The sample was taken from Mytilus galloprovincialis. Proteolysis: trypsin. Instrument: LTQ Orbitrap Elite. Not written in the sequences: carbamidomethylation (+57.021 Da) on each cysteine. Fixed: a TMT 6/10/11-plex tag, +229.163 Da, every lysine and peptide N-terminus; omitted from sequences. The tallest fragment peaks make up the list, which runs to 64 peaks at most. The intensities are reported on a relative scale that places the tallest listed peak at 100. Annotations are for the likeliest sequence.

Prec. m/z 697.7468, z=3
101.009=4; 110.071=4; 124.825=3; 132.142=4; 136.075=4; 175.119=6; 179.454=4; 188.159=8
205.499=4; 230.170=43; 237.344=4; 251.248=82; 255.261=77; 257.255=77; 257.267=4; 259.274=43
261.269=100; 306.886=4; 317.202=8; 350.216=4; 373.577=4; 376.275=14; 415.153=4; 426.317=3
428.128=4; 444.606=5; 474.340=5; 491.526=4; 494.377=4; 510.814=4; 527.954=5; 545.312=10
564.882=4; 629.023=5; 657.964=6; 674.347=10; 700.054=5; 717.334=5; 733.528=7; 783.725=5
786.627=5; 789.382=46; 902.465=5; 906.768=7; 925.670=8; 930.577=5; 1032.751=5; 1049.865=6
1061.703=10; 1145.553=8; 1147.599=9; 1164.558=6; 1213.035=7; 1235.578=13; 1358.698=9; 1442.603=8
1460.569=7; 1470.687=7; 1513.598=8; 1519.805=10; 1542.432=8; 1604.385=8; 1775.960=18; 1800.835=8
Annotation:
whole tag 230.170
b1 317.202
y1 376.275
y4++ 474.340
b3 545.312
y2 733.528
b5 789.382
b6 902.465
y5 1061.703
b10 1358.698
Suggested sequence: SVEEDIQNTLKK (very high, 99%)
Elemental formula: C83[13C]12H162N19[15N]3O29
Explained intensity: 19%
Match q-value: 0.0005
Protein match: 26S proteasome regulatory subunit 7 (MGAL_10B022921, A0A8B6D816)
Position in protein: 49-60